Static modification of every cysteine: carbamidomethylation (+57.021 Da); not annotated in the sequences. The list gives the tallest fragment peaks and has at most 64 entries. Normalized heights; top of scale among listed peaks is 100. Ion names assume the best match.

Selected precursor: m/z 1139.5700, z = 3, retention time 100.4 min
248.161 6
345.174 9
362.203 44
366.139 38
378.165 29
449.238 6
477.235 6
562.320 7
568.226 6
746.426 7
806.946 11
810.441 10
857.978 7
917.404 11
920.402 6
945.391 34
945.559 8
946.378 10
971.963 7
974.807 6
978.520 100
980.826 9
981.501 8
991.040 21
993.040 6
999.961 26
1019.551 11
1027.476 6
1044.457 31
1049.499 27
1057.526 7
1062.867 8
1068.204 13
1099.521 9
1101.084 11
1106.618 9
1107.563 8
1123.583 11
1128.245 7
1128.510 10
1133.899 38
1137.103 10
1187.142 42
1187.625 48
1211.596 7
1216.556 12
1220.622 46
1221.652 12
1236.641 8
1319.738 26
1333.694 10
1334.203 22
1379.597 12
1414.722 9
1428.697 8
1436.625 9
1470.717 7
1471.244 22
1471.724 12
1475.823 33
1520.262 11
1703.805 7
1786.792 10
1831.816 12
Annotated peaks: 248.161 y2 +TK, 362.203 y3 +N, 562.320 y5 +TV, 810.441 y7 +TF, 978.520 y9 +PA, 1106.618 y10 +K, 1319.738 y12 +VN, 1475.823 y14 +GV, 806.946 y15 2+ +H, 991.040 y19 2+, 1019.551 y20 2+ +G, 1101.084 y21 2+ +Y, 1187.142 y23 2+ +TA, 1333.694 y26 2+ +GHV, 1470.717 y28 2+ +NC, 1520.262 y29 2+ +V, 1068.204 y30 3+ +Y, 378.165 b3 +VDY, 477.235 b4 +V, 945.391 b8, 1044.457 b9 +V, 1216.556 b11 +TA, 1379.597 b12 +Y, 1436.625 b13 +G, 1703.805 b16 +PGL, 999.961 b19 2+ +THG, 1049.499 b20 2+ +V, 345.174 y3-NH3, 1786.792 b17-H2O, 1211.596 b23-NH3 2+, 449.238 a4, 1133.899 p-NH3 3+, 1334.203 y26 2+ M+1
Proposed peptides:
#1 VDYVNCGHVTAYGPGLTHGVVNKPATFTVNTK	very high, 99%
Modifications: only the fixed ones
Formula: C152H234N42O46S
Theoretical neutral mass: 3415.6983 Da
Backbone bonds with an ion: 20 of 31
Species: Homo sapiens
Order taken from the database: V1-D2, N5-C6, G7-H8, T10-A11, P14-L16, V21-N22, P24-A25, T26-F27, T28-V29, T31-K32

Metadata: Sampled organism(s): Homo sapiens. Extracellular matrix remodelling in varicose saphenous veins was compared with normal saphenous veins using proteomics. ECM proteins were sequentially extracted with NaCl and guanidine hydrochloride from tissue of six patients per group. Experimental condition: material: saphenous vein tissue; clinical group: varicose vein; extract: 4 M guanidine hydrochloride extract. Fragmentation | HCD.